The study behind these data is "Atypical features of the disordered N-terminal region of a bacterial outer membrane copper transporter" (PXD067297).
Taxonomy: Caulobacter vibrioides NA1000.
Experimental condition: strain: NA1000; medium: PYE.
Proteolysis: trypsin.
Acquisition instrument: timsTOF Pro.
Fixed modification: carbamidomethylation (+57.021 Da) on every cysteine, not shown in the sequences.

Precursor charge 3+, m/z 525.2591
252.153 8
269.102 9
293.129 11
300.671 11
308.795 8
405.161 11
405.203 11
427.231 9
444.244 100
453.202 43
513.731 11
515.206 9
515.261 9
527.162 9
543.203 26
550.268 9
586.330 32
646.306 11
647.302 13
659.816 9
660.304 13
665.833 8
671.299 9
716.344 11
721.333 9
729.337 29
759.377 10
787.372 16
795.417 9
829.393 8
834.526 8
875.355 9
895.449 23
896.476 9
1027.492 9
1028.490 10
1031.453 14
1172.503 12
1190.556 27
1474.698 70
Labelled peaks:
y4: 444.244
y6 +SD: 646.306
y7 +I: 759.377
y9 +MH: 1027.492
y10 +Y: 1190.556
y11^2 +Q: 659.816
y13 +GV: 1474.698
y13-NH3^2: 729.337
y9 iso1: 1028.490
Proposed peptide: VGVQYMHISDPAEK (prob. 99%)
Modifications: none
Precursor error: -3.3 ppm
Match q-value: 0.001
From protein: 2-oxoglutarate dehydrogenase E1 component (sucA, A0A0H3C4B5)
Organism: Caulobacter vibrioides
Precursor neutral mass: 1572.755 Da